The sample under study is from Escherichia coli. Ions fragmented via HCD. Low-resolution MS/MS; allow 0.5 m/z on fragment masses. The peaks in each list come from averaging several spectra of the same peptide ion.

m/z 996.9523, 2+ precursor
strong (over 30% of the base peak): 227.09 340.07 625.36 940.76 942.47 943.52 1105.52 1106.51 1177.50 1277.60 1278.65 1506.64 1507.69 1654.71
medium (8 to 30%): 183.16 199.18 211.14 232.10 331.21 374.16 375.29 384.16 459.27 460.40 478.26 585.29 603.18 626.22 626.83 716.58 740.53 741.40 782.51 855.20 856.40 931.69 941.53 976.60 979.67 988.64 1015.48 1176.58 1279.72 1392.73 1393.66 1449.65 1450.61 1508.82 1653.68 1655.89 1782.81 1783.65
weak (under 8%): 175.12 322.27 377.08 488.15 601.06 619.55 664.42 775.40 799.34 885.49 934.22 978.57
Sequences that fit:
#1 LPEFGGDTAYSDDFFVGR [confident]
Molecular formula: C91H125N21O30 | Intensity explained: 59% | Bonds covered: 16 of 17 | Taxon: Escherichia coli
What each peak is: 175.12 y1; 183.16 a2; 211.14 b2; 232.10 y2; 322.27 b3-H2O; 331.21 y3; 340.07 b3; 459.27 a4; 478.26 y4; 625.36 y5; 626.22 y5 iso1; 740.53 y6; 741.40 y6 iso1; 799.34 b8-H2O; 940.76 y17^2+; 942.47 y8; 1105.52 y9; 1106.51 y9 iso1; 1176.58 y10; 1277.60 y11; 1278.65 y11 iso1; 1392.73 y12; 1449.65 y13; 1450.61 y13 iso1; 1506.64 y14; 1507.69 y14 iso1; 1653.68 y15; 1782.81 y16